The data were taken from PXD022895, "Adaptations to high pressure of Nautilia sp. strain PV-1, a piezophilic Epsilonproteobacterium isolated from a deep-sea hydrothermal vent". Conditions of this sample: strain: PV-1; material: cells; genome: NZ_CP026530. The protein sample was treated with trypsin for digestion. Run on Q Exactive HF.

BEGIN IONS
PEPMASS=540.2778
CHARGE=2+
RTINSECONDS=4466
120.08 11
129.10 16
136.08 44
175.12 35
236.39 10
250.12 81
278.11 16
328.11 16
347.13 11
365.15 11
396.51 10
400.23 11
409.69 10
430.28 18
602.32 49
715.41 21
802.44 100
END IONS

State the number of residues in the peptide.
10 residues long.

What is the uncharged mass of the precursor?
Neutral mass = 2 × (m/z − 1.00728) = 1078.541 Da.

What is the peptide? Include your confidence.
NYSIGDAIAR
Probability: 0.99

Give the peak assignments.
- y1, 175.12
- y4, 430.28
- y6, 602.32
- y7, 715.41
- y8, 802.44
- b2, 278.11
- b3, 365.15
- b3-H2O, 347.13
- a2, 250.12
- Y immonium, 136.08

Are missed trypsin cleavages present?
No, none.

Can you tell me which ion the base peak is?
The identity of the m/z 802.44 peak is y8: the last 8 residues (SIGDAIAR), charge 1+.

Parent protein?
Leucine--tRNA ligase (leuS, B9L687, Nautilia profundicola), residues 54 to 63.

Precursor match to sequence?
Computed m/z 540.2776, giving +0.3 ppm error.